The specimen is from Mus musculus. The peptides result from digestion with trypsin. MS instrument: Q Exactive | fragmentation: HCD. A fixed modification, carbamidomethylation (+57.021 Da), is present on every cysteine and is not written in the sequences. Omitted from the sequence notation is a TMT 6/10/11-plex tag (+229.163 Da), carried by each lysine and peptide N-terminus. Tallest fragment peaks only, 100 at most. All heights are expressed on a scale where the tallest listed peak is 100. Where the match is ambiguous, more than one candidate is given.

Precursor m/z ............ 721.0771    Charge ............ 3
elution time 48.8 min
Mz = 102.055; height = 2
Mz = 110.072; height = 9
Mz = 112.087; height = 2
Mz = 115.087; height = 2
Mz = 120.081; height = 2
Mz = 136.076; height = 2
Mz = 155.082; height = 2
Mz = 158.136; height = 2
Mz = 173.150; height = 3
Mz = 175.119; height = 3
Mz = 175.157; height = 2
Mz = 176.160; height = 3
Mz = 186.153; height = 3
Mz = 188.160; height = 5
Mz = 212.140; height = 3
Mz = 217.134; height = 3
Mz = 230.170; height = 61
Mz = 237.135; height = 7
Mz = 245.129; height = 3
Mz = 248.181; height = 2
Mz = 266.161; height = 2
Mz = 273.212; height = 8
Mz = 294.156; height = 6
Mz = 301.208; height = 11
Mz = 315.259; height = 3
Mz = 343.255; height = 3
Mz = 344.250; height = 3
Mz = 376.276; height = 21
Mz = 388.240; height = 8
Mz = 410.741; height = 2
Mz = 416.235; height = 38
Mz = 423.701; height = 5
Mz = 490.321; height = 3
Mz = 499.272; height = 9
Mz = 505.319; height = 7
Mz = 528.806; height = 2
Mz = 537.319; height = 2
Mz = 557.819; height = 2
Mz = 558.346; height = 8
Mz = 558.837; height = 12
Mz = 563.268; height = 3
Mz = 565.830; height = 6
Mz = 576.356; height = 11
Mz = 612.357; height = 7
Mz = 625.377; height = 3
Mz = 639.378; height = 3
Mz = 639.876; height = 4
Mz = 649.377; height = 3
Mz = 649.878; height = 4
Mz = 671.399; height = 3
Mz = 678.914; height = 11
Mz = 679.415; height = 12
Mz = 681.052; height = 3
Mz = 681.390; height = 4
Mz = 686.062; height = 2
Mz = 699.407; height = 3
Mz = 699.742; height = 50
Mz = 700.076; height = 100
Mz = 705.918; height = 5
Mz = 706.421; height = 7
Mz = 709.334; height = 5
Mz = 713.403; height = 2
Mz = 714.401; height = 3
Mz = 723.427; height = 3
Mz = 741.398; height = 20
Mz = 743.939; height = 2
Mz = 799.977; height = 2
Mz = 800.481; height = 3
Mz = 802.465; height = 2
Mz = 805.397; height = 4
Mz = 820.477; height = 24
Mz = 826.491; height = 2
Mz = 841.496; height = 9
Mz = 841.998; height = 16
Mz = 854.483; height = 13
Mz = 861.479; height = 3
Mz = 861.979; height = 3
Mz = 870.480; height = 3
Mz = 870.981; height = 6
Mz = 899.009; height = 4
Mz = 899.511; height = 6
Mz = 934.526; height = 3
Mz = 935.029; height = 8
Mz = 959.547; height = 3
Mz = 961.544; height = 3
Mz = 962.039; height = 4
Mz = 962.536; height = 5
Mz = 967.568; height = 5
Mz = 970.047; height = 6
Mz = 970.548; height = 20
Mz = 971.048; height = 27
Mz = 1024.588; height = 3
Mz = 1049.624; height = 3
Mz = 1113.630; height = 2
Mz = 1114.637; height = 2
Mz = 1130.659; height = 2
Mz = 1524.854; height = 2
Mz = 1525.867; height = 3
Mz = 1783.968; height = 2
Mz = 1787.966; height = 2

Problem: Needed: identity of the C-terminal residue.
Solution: Lysine, symbol K.

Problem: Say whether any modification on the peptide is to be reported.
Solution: Yes - oxidation on M3.

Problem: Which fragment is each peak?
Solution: 102.06 (E immonium), 112.09 (R-NH3 immonium), 120.08 (F immonium), 230.17 (tag ion), 273.21 (a1), 301.21 (b1), 376.28 (y1), 388.24 (a2), 410.74 (y5²⁺), 416.24 (b2), 499.27 (b3-CH4SO), 505.32 (y2), 528.81 (y7-NH3²⁺), 537.32 (y7²⁺), 558.35 (y3-H2O), 563.27 (b3), 565.83 (y8²⁺), 576.36 (y3), 612.36 (b4-CH4SO), 678.91 (y10²⁺), 679.42 (y10²⁺ M+1), 699.74 (precursor-CH4SO³⁺), 700.08 (precursor-CH4SO³⁺ M+1), 723.43 (y4), 741.40 (b5-CH4SO), 799.98 (y12²⁺), 800.48 (y12²⁺ M+1), 802.47 (y5-H2O), 805.40 (b5), 820.48 (y5), 854.48 (b6-CH4SO), 959.55 (y6-NH3), 967.57 (b7-CH4SO), 1024.59 (b8-CH4SO), 1113.63 (y8-NH3), 1114.64 (y8-NH3 M+1), 1130.66 (y8)

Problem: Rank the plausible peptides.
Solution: ADM(+15.99)IELLGPRPFAEK (prob. 0.99)

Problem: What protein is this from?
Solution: Mitochondrial inner membrane m-AAA protease component AFG3L1 (Afg3l1, Q920A7), residues 731 to 745.

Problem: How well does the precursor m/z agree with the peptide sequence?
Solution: The deviation from the calculated m/z of 721.0746 is +3.5 ppm.

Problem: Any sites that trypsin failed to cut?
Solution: Missed sites: 0.